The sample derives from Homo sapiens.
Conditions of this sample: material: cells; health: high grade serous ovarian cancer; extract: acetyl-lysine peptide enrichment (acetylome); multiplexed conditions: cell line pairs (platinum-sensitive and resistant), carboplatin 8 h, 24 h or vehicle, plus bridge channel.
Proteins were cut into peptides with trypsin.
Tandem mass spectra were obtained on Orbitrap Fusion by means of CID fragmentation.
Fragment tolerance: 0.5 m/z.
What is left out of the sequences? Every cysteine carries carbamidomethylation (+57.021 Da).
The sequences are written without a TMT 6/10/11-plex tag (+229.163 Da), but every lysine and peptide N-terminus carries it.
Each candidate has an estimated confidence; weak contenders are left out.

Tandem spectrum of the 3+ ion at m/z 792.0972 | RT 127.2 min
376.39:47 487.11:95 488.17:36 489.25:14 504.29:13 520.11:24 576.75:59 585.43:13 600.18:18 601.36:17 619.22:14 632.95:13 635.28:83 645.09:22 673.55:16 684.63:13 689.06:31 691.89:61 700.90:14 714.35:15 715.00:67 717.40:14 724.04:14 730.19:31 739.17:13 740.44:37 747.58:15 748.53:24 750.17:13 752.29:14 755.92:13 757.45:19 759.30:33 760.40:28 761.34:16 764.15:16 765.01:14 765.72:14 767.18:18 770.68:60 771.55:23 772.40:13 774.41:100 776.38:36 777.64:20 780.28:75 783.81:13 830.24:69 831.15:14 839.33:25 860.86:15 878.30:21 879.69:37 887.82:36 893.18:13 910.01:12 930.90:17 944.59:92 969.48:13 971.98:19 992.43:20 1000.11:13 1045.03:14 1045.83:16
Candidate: GIDVQQ[Deamidated]VSLVINYDLPTNR 0.30; alternatively GIDVQ[Deamidated]QVSLVINYDLPTNR 0.25; alternatively something unlisted 0.45
What each peak is for the first candidate: 487.11 y4, 488.17 y4+i, 600.18 y5, 635.28 b10²⁺, 691.89 b11²⁺, 878.30 y7, 887.82 b14²⁺, 944.59 b15²⁺, 992.43 y8